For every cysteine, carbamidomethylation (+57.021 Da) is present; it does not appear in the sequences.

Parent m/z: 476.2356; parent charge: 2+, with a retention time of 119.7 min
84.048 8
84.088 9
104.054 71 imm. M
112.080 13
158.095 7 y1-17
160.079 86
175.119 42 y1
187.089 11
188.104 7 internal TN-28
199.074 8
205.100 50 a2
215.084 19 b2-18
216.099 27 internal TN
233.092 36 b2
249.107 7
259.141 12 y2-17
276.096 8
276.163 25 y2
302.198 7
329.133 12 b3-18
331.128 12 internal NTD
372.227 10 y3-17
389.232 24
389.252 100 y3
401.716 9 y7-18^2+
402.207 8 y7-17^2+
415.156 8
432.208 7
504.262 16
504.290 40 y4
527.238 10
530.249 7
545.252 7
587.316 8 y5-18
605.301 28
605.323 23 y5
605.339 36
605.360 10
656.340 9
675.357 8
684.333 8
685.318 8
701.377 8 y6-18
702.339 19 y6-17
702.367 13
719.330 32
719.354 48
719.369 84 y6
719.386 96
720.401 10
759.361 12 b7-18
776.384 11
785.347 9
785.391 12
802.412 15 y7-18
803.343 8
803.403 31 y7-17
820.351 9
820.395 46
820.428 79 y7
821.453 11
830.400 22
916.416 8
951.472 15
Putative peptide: MTNTDLTR
P(correct): 0.99
Elemental formula: C37H66N12O15S
Share of listed intensity explained: 52%

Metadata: Biological source: Xenopus laevis. Cleavage enzyme: trypsin.